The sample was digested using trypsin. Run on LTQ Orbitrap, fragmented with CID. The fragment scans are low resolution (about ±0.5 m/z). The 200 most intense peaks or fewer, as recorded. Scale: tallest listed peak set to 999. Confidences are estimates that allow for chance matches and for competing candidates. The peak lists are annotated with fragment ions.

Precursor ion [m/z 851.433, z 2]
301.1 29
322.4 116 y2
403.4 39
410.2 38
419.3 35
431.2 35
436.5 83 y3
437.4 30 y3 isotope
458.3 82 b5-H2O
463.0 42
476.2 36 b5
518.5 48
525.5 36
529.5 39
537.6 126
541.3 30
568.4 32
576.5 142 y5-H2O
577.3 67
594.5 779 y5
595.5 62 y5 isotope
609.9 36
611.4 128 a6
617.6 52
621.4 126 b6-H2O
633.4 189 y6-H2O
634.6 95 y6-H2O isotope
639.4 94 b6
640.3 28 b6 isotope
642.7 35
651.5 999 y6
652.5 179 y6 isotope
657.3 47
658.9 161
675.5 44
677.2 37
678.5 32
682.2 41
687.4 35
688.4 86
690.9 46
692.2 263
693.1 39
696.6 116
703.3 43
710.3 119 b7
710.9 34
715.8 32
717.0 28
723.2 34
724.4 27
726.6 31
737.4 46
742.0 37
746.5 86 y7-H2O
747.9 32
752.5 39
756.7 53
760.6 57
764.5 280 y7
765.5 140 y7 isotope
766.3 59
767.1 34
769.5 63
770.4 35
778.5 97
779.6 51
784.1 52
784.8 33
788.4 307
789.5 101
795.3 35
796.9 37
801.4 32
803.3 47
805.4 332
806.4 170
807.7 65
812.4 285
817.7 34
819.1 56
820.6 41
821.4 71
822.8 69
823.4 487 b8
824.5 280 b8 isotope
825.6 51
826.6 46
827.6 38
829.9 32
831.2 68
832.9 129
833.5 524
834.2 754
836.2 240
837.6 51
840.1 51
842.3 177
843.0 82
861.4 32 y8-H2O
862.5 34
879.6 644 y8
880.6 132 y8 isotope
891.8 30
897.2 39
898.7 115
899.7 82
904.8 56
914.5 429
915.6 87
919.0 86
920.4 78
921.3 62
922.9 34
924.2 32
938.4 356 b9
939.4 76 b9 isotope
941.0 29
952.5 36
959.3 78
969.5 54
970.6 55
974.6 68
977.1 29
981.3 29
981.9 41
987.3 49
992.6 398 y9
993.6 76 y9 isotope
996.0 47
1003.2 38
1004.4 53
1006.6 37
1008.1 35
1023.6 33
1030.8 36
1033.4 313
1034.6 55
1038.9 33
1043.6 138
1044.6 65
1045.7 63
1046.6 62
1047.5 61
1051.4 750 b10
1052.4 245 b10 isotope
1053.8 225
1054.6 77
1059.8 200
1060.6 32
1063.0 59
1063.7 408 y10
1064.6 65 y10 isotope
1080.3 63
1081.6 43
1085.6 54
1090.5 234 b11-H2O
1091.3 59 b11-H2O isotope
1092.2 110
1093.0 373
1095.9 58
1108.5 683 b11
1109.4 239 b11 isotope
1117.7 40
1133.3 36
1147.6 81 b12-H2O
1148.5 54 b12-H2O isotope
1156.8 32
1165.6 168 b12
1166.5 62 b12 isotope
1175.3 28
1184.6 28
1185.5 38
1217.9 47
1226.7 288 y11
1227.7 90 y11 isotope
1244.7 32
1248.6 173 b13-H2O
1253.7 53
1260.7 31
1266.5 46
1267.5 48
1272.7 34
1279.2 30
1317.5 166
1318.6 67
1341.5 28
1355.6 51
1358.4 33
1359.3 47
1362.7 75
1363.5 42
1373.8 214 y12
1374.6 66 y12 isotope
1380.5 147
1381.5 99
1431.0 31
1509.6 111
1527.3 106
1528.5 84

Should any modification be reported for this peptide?
No reportable modification.

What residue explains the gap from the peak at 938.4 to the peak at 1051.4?
A residue mass of 113.1, that of leucine or isoleucine (L/I), matches the observed gap of 113.0.

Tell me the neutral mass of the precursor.
A neutral mass of 1700.851 Da follows from (m/z − 1.00728) × 2.

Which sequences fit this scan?
ATGVFYALDLGGTNFR, probability 0.99

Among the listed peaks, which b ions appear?
b5, b6, b7, b8, b9, b10, b11 and b12.

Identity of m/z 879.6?
The ion y8 accounts for m/z 879.6: the last 8 residues (DLGGTNFR), charge 1+.